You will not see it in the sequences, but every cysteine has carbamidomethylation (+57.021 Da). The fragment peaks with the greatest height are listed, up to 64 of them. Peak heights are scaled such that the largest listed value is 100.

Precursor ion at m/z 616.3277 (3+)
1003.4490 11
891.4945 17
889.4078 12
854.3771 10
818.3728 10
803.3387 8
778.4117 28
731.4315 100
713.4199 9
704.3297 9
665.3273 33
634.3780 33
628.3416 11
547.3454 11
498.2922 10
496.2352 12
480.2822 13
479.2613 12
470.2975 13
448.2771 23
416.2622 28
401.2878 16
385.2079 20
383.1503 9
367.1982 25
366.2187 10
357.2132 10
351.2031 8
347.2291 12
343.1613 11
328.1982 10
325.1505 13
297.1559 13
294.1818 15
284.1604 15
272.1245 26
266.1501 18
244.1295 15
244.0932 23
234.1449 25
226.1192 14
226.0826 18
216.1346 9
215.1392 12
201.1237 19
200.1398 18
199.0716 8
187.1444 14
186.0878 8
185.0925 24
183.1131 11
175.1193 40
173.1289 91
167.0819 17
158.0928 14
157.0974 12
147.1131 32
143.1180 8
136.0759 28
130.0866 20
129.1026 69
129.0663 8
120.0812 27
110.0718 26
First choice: SLDKMENANIPSVTLSK [99%]
Modified residues: none
Chemical formula: C78H135N21O28S
Precursor mass error: +5.8 ppm
Bond coverage: 12 of 16
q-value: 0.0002
Source protein: Type II inositol 1,4,5-trisphosphate 5-phosphatase (Inpp5b, Q8K337)
Position in protein: 658-674
Observed mass: 1845.961 Da
Identified fragments:
- y1, 147.11
- y2, 234.14
- y3, 347.23
- y4, 448.28
- y5, 547.35
- y6, 634.38
- y7, 731.43
- y7++, 366.22
- b2, 201.12
- b6, 704.33
- b7, 818.37
- b8, 889.41
- b9, 1003.45
- y1-H2O, 129.10
- y1-NH3, 130.09
- y2-H2O, 216.13
- y7-H2O, 713.42
- y7-H2O++, 357.21
- b2-H2O, 183.11
- a2, 173.13
- int PSV-H2O, 266.15
- int PSV, 284.16
- int PSVT, 385.21
- int PSVTL, 498.29

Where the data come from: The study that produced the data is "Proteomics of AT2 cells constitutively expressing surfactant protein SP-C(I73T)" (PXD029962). Source organism: Mus musculus. Digestion protease: trypsin. These are HCD spectra acquired on Q Exactive HF.